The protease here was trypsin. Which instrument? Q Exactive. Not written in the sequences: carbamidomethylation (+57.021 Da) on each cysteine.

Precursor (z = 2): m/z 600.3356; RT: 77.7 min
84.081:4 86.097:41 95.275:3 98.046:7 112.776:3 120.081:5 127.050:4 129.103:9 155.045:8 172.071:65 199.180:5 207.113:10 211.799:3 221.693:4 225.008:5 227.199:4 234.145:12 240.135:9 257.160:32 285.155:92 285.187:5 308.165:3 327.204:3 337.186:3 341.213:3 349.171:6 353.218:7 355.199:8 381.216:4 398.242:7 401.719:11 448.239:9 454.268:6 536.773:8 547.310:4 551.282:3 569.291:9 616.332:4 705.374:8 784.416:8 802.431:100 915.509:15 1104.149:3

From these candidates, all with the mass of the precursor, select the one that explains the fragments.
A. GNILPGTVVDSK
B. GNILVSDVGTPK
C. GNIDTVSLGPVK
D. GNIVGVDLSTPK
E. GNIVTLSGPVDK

A. Match counts for b and y ions: 11 for A, 7 for B, 3 for C, 3 for D and 3 for E.

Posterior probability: 99%
Peaks accounted for:
234.15,y2
349.17,y3
448.24,y4
547.31,y5
705.37,y7
802.43,y8
401.72,y8++
915.51,y9
172.07,b2
285.16,b3
398.24,b4
129.10,y1-H2O
784.42,y8-H2O
155.05,b2-NH3
381.22,b4-NH3
257.16,a3
355.20,int(PGTV)
454.27,int(PGTVV)
569.29,int(PGTVVD)
84.08,imm. K-NH3
86.10,imm. L/I